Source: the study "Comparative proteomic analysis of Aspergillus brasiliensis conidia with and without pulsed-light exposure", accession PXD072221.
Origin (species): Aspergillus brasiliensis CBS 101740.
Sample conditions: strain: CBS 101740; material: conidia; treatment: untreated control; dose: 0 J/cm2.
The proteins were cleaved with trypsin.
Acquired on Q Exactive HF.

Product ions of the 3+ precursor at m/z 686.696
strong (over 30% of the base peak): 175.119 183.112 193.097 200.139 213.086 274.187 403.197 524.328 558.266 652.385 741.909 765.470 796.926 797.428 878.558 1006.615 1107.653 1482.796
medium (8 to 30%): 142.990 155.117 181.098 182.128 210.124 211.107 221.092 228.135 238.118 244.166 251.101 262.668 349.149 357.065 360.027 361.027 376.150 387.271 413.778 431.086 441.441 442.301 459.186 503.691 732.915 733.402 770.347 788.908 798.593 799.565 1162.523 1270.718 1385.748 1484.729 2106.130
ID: QVGYQPDYTQLLQHIVR (prob. 99%)
Modified residues: none
Theoretical neutral mass: 2057.0694 Da
Bonds covered: 13 of 16
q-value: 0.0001
From protein: Clathrin heavy chain (ASPBRDRAFT_75887, A0A1L9UI58)
Residues: 510-526
Organism: Aspergillus brasiliensis
Precursor neutral mass: 2057.066 Da
Residues the ladder does not order: Q1-V2, G3-Q5
Matched peaks: [(175.12, "y1+"), (274.19, "y2+"), (387.27, "y3+"), (524.33, "y4+"), (262.67, "y4++"), (652.39, "y5+"), (765.47, "y6+"), (878.56, "y7+"), (1006.62, "y8+"), (1107.65, "y9+"), (1270.72, "y10+"), (1385.75, "y11+"), (1482.80, "y12+"), (741.91, "y12++"), (228.14, "b2+"), (733.40, "y12-NH3++"), (796.93, "y13-H2O++"), (797.43, "y13-NH3++"), (210.12, "b2-H2O+"), (211.11, "b2-NH3+"), (558.27, "b5-H2O+"), (770.35, "b7-H2O+"), (1162.52, "b10-H2O+"), (200.14, "a2+"), (193.10, "internal GY-CO"), (213.09, "internal PD"), (221.09, "internal GY"), (349.15, "internal GYQ"), (376.15, "internal PDY")]